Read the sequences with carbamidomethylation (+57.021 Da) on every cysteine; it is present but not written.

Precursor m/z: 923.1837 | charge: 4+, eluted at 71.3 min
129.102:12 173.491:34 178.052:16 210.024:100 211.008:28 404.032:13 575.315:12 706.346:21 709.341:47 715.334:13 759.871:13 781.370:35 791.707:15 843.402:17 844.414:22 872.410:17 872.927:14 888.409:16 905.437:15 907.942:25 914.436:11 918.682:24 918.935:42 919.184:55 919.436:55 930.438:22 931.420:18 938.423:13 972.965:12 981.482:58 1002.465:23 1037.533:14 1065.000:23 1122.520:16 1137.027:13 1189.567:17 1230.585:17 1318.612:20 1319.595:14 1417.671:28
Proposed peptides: {"ERSEVTGETSLEKN(+0.98)GQEAGPATPTSTTSHMLASER": "90%"}
Formula: C149H245N45O62S
Intensity explained: 60%
Residues whose order the peaks leave open: E1-E8, T9-L11, G15-E17, P20-A21, P23-T27, L31-R35
What each peak is: {"575.315": "y5", "706.346": "y6", "843.402": "y7", "930.438": "y8", "1417.671": "y13", "709.341": "y13^2", "759.871": "y14^2", "872.410": "y17^2", "907.942": "y18^2", "1065.000": "y21^2", "1122.520": "y22^2", "888.409": "b8", "1189.567": "b11", "1318.612": "b12", "781.370": "b14^2", "938.423": "b17^2", "1002.465": "b19^2", "1137.027": "b22^2", "715.334": "b13-NH3^2", "918.682": "precursor-H2O^4", "918.935": "precursor-NH3^4", "1230.585": "precursor^3", "919.184": "precursor-NH3^4 M+1", "919.436": "precursor-NH3^4 M+2"}

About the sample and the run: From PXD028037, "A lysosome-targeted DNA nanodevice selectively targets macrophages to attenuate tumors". The sample was obtained from Mus musculus. The proteins were cleaved with trypsin. Acquisition details: instrument Orbitrap Fusion Lumos, fragmentation HCD.